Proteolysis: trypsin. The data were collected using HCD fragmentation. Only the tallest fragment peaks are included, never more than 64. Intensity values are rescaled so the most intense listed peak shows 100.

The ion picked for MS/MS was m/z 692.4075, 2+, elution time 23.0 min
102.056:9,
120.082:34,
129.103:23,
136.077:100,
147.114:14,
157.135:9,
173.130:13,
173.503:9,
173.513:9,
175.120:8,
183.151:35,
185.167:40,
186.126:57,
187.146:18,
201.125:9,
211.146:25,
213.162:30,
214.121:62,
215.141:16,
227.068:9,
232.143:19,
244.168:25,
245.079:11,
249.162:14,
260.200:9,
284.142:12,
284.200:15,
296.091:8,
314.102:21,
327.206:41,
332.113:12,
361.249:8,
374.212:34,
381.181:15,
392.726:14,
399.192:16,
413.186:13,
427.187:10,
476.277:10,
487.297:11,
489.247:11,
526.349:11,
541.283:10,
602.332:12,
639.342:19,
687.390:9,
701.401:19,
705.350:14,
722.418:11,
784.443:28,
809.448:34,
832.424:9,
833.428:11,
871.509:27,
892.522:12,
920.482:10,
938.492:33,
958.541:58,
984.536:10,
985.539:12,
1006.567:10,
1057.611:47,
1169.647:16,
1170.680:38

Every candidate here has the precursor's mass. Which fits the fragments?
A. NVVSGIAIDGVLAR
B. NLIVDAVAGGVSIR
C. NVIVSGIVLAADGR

Option: C; peptide: NVIVSGIVLAADGR.

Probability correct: 0.99
Assigned peaks: 214.121 b2 | 958.541 y10 | 186.126 a2 | 1057.611 y11 | 327.206 b3 | 871.509 y9 | 232.143 y2 | 701.401 y7 | 284.200 internal-VLA | 602.332 y6 | 489.247 y5 | 175.120 y1